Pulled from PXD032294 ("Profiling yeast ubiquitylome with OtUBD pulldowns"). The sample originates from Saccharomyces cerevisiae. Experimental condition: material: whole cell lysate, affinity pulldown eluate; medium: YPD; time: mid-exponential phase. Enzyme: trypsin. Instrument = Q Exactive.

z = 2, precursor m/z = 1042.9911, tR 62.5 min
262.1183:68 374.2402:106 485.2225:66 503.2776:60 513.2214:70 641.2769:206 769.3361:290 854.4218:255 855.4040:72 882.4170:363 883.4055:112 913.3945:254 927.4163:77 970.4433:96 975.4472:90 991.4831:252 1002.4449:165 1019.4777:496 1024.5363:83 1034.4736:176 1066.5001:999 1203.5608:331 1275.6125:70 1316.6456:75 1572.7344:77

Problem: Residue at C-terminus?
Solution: That is lysine (K).

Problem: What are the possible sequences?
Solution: FNNHQQLHPDTSYENIK, near certain, 99%

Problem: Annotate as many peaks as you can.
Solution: 374.2402 y(3), 503.2776 y(4), 854.4218 y(7), 485.2225 y(8)(2+), 1066.5001 y(9), 1203.5608 y(10), 1316.6456 y(11), 855.4040 y(14)(2+), 262.1183 b(2), 513.2214 b(4), 641.2769 b(5), 769.3361 b(6), 882.4170 b(7), 1019.4777 b(8), 913.3945 b(15)(2+), 1002.4449 b(8)-NH3, 991.4831 a(8), 1034.4736 precursor-NH3(2+)

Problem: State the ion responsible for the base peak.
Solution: The peak at m/z 1066.5001 comes from y(9), that is, the last 9 residues (PDTSYENIK), charge 1+.

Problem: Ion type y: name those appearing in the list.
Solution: y3, y4, y7, y8, y9, y10, y11 and y14.